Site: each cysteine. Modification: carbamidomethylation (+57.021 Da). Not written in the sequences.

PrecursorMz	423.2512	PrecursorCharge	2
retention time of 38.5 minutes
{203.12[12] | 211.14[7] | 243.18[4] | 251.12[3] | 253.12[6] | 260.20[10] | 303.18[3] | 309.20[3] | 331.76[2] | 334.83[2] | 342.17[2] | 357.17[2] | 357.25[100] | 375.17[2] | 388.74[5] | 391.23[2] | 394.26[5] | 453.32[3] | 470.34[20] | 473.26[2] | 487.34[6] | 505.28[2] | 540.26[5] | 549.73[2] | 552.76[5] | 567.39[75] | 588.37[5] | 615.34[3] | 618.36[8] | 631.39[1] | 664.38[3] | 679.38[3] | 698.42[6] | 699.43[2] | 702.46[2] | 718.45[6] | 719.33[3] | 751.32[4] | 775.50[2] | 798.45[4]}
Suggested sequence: FMPIPIK
Estimated confidence: 99%
PTMs: none; Calculated monoisotopic mass: 844.4881 Da; Precursor error: -0.3 ppm; Backbone bonds with an ion: 5 of 6; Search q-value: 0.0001
Assignments:
- y2, 260.20
- y3, 357.25
- y4, 470.34
- y5, 567.39
- y6, 698.42
- a2, 251.12
- int(PI), 211.14

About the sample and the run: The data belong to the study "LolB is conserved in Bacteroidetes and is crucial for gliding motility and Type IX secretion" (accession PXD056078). The sample was taken from Flavobacterium johnsoniae. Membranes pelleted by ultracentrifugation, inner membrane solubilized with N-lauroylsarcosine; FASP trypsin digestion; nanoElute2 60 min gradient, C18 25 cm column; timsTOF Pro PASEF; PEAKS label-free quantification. Enzymatic digestion was performed using trypsin. Instrument used: timsTOF Pro.